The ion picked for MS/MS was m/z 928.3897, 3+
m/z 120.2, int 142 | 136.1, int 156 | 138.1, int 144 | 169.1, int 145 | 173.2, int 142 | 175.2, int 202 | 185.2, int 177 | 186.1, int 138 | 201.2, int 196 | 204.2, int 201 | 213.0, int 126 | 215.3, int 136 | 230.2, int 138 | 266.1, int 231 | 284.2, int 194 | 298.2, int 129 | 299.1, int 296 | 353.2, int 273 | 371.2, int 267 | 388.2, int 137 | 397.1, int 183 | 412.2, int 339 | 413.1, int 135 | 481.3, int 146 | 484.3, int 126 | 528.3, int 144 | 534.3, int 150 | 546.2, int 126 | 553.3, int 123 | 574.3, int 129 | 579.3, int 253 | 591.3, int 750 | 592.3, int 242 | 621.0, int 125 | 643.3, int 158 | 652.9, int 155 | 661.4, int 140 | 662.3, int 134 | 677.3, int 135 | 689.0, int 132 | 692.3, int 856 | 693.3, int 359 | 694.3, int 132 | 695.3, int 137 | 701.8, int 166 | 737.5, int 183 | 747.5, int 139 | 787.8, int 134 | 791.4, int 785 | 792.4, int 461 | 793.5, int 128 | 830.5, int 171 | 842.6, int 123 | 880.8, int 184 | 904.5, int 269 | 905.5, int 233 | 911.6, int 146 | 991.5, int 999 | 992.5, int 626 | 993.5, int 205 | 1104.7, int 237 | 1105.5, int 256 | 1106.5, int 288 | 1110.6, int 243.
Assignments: 175.2 = y(1); 230.2 = b(2); 299.1 = b(3)-H3PO4; 388.2 = y(3)-NH3; 397.1 = b(3); 412.2 = b(4)-H3PO4; 534.3 = y(4); 574.3 = y(5)-NH3; 579.3 = b(5)-H3PO4; 591.3 = y(5); 592.3 = y(5) M+1; 677.3 = b(5); 692.3 = y(6); 693.3 = y(6) M+1; 701.8 = b(12)-H2O 2+; 737.5 = b(13)-H2O 2+; 791.4 = y(7); 792.4 = y(7) M+1; 904.5 = y(8); 991.5 = y(9); 992.5 = y(9) M+1; 1104.7 = y(10); 1106.5 = b(10)-H3PO4
First choice: DNS(+79.97)IS(+79.97)PESDVDTASTISLVTGETER
Confidence in the match: 0.95
Chemical formula: C106H177N29O54P2
Share of listed intensity explained: 55%
Source protein: Centrosomal protein of 170 kDa (CEP170, Q5SW79)
Precursor neutral mass: 2782.147 Da

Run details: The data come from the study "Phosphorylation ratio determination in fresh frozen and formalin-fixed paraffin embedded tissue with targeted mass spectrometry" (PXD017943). Sampled organism(s): Homo sapiens. Recorded for this sample: material: fresh frozen brain tissue; clinical group: normal brain. Instrument = Orbitrap Fusion Lumos. Fragment m/z values are accurate only to about 0.5.